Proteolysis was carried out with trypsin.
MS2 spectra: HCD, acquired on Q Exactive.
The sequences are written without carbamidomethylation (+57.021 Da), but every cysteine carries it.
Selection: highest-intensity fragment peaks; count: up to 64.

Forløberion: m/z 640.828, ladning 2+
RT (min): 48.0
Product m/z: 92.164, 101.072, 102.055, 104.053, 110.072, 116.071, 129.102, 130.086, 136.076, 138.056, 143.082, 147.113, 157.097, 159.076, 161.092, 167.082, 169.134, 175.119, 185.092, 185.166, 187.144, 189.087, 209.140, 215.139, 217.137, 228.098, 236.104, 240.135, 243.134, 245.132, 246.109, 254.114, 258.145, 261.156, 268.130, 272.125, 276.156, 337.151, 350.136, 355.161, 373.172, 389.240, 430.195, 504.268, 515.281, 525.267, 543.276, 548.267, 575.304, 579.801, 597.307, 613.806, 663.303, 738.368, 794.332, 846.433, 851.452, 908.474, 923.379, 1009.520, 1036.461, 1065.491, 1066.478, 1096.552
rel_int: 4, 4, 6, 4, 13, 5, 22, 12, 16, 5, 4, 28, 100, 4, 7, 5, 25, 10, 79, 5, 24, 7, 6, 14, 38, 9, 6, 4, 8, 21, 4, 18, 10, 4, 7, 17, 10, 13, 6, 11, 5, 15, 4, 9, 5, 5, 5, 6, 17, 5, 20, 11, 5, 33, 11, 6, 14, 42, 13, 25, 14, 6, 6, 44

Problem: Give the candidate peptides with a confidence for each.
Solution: TVNLDPHDLEK [0.95]

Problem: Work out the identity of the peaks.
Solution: 147.113: y1+, 129.102: y1-H2O+, 389.240: y3+, 110.072: Imm-H, 130.086: y1-NH3+, 276.156: y2+, 258.145: y2-H2O+, 504.268: y4+, 102.055: Imm-E, 525.267: b5-H2O+, 515.281: a5+, 543.276: b5+
Further peaks fit a co-eluting peptide: LMIEMDGTENK, 2+, precursor 640.80. Ions: 245.132: b2+, 261.156: y2+, 548.267: y5+, 794.332: y7+, 923.379: y8+, 1036.461: y9+